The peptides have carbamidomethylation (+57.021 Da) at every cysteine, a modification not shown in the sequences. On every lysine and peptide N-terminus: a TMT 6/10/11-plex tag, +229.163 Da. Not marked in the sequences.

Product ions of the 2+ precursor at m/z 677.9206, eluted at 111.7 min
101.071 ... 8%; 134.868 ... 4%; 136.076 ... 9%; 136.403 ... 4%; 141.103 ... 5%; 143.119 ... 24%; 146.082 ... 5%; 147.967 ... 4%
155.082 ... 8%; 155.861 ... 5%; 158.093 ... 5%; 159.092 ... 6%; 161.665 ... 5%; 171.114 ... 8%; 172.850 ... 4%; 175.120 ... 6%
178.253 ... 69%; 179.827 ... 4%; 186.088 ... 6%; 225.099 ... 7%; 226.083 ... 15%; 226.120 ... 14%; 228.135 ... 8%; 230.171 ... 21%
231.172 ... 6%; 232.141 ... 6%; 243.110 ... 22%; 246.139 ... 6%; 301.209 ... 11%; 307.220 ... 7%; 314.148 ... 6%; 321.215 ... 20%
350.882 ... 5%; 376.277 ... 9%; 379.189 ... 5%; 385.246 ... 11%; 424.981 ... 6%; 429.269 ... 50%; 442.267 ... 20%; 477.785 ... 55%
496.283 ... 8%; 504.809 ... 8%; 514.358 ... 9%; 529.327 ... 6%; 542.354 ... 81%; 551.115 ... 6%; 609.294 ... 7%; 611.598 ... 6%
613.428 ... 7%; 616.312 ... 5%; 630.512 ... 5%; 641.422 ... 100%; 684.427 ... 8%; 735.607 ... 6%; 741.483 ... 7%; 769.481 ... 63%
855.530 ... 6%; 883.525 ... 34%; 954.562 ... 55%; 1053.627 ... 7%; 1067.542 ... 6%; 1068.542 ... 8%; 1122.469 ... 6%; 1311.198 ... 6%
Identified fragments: 231.172 (y2) | 301.209 (b1) | 429.269 (b2) | 542.354 (b3) | 641.422 (b4) | 769.481 (b5) | 883.525 (b6) | 954.562 (b7) | 1053.627 (b8) | 514.358 (a3) | 613.428 (a4) | 741.483 (a5) | 855.530 (a6) | 143.119 (int(AV-CO)) | 158.093 (int(NA-CO)) | 171.114 (int(AV)) | 186.088 (int(NA)) | 228.135 (int(VQ)) | 243.110 (int(QN)) | 314.148 (int(QNA)) | 101.071 (imm Q) | 230.171 (cleaved tag)
Peptide: AQLVQNAVAVL (confident)
Formula: C58[13C]4H108N15[15N]O17
Calculated mass: 1353.8183 Da
Matched intensity: 57%
Bond coverage: 9 of 10
Protein match: Triosephosphate isomerase (tpiA, B8FXW1)
Species: Desulfitobacterium hafniense
Measured neutral mass: 1353.827 Da

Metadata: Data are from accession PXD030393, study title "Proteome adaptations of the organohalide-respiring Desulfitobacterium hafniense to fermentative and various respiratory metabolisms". The sample was taken from Desulfitobacterium hafniense DCB-2. Digestion: trypsin. These are HCD spectra acquired on Orbitrap Fusion Lumos.